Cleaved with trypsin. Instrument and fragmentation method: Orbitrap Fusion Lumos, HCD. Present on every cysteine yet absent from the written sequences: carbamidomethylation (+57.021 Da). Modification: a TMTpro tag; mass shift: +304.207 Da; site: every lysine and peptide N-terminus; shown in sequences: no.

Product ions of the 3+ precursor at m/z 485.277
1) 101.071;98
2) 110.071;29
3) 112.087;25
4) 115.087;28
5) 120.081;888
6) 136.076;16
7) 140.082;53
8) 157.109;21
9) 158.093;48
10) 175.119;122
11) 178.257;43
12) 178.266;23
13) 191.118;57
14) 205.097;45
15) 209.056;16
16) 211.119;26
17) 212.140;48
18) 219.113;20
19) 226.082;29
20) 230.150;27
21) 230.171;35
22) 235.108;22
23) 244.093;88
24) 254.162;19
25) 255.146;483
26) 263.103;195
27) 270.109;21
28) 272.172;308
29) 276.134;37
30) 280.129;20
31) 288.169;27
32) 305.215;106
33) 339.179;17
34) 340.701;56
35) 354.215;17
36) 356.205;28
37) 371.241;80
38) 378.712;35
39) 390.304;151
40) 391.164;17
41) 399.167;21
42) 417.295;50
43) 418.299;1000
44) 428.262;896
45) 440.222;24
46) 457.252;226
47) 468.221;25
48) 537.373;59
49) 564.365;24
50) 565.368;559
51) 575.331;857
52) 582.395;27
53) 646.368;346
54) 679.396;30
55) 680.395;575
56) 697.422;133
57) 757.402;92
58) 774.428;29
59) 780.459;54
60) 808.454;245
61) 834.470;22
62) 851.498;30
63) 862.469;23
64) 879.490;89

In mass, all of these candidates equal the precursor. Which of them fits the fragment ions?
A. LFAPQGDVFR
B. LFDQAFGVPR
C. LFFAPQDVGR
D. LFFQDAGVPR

B; LFDQAFGVPR.

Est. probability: 99%
Identified fragments: immonium Q 101.071 | immonium R-NH3 112.087 | immonium F 120.081 | y1-H2O+ 157.109 | y1-NH3+ 158.093 | y1+ 175.119 | int. AF-CO 191.118 | int. FG 205.097 | int. AF 219.113 | int. FD-CO 235.108 | int. DQ 244.093 | y2-H2O+ 254.162 | y2-NH3+ 255.146 | int. FD 263.103 | y2+ 272.172 | int. AFG 276.134 | y5++ 288.169 | whole tag 305.215 | y3-NH3+ 354.215 | y3+ 371.241 | a1+ 390.304 | int. FDQ 391.164 | b1+ 418.299 | y4+ 428.262 | a2+ 537.373 | b2+ 565.368 | y5+ 575.331 | y6+ 646.368 | b3+ 680.395 | y7-NH3+ 757.402 | y7+ 774.428 | a4+ 780.459 | b4+ 808.454 | a5+ 851.498 | b5-NH3+ 862.469 | b5+ 879.490